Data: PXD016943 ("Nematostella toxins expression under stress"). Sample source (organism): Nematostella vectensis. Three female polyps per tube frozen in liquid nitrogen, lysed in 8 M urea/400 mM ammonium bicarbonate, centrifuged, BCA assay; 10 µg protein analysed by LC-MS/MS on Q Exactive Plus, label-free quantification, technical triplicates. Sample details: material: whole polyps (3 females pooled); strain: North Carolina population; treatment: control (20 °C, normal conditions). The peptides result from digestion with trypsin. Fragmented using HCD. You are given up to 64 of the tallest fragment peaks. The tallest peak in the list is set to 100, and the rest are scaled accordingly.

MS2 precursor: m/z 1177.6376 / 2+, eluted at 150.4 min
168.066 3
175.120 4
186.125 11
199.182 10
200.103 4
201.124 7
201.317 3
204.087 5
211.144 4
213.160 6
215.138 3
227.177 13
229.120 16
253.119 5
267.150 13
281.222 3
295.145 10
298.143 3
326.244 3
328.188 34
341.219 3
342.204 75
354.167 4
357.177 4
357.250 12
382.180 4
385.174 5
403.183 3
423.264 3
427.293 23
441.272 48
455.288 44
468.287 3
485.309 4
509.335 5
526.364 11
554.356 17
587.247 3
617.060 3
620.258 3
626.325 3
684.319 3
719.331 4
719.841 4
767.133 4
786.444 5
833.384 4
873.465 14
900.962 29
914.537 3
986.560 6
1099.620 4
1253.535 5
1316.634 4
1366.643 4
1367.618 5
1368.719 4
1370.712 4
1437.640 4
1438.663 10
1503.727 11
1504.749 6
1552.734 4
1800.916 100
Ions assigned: 357.250 (y3 +PLK), 485.309 (y4 +Q), 786.444 (y7 +SVD), 873.465 (y8 +S), 986.560 (y9 +L), 1099.620 (y10 +L), 1503.727 (y13 +C[+57.0215]ED), 1800.916 (y16 +PSL), 900.962 (y16++), 227.177 (b2 +LI), 342.204 (b3 +D), 455.288 (b4 +L), 554.356 (b5 +V), 1368.719 (b12), 468.287 (y4-NH3), 199.182 (a2), 427.293 (a4), 526.364 (a5), 201.124 (internal SL), 211.144 (internal PL), 213.160 (internal LV), 229.120 (internal ID), 328.188 (internal DLV), 441.272 (internal IDLV), 587.247 (internal PSLC[+57.0215]E)
Rank 1: LIDLVPSLC[+57.0215]EDLLSSVDQPLK
Match probability: 99%
Chemical formula: C104H176N24O35S
Calculated mass: 2353.2451 Da
Precursor error: +6.6 ppm
Matched intensity: 74%
Cleavages seen: 11 of 20
Specificity: one end was not made by the enzyme